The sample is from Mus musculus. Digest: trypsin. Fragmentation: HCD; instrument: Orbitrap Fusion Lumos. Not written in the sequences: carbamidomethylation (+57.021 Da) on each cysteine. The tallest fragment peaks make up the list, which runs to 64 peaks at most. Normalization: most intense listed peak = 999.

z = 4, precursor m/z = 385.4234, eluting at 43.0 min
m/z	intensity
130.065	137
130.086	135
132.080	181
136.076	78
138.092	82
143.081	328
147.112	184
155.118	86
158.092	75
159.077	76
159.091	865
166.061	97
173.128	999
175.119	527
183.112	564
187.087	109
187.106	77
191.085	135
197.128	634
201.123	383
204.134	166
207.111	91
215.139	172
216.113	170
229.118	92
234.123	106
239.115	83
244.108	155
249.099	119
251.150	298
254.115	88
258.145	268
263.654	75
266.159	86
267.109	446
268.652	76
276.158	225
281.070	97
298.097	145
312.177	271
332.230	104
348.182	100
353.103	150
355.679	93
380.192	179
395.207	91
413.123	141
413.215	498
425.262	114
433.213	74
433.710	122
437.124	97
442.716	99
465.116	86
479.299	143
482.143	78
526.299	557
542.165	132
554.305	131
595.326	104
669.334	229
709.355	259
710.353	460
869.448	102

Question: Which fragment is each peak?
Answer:
130.086,y1-NH3+
147.112,y1+
159.091,W immonium
207.111,y3++
258.145,y2-H2O+
263.654,y4++
276.158,y2+
348.182,y5-NH3++
380.192,int. HEL
395.207,y3-H2O+
413.123,b3+
413.215,y3+
433.710,y7-H2O++
442.716,y7++
526.299,y4+
542.165,b4+

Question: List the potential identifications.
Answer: DCHELDGWIHEK 99%
Apparently also in the isolation window: EVSMDDHKLSLDELHR (5+, m/z 385.59): y1+ 175.119, b2+ 229.118, y2+ 312.177, y3+ 425.262, y4+ 554.305, y5+ 669.334, y7+ 869.448